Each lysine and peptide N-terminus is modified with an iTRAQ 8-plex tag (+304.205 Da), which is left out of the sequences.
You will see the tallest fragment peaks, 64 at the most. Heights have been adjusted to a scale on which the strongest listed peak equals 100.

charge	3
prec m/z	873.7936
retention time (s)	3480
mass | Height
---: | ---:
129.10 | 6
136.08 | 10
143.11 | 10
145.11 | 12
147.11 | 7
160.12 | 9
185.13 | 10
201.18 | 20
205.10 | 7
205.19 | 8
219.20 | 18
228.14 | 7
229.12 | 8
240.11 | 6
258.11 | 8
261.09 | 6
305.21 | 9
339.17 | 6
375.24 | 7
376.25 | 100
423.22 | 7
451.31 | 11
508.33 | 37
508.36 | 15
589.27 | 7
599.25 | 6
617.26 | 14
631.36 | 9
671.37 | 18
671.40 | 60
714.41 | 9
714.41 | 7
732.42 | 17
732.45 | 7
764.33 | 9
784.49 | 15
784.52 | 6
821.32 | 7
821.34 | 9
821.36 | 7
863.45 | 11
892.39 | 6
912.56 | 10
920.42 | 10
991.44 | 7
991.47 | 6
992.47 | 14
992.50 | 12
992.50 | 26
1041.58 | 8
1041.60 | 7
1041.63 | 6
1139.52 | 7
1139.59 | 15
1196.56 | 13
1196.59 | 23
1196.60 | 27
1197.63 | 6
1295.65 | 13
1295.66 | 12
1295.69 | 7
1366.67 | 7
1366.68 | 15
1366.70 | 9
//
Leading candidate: APGTTMEFGVALVEQLYGK
Confidence: 99%
Other contenders: -
Elemental formula: C105[13C]14H191N27[15N]2O34S; Calculated monoisotopic mass: 2618.4239 Da; Precursor mass error: -24.8 ppm; Explained intensity: 51%; Precursor neutral mass: 2618.359 Da; Residues whose order the peaks leave open: P2-T5, L12-V13
Fragment ions:
136.08  Imm-Y
185.13  internal AL
205.10  internal FG
228.14  internal GVA
305.21  cleaved tag
376.25  b1+
451.31  y1+
508.33  y2+
617.26  internal PGTTME
671.40  y3+
714.41  b5-H2O+
732.42  b5+
784.49  y4+
863.45  b6+
912.56  y5+
992.50  b7+
1041.58  y6+
1139.59  b8+
1196.59  b9+
1295.66  b10+
1366.70  b11+

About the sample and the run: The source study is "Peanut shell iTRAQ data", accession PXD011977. The sample was prepared from Arachis hypogaea. Recorded for this sample: run type: fraction series; material: shell; extract: high-pH reversed-phase peptide fraction; itraq channels: mixed treatment conditions. Protease: trypsin. Spectra were acquired on TripleTOF 5600.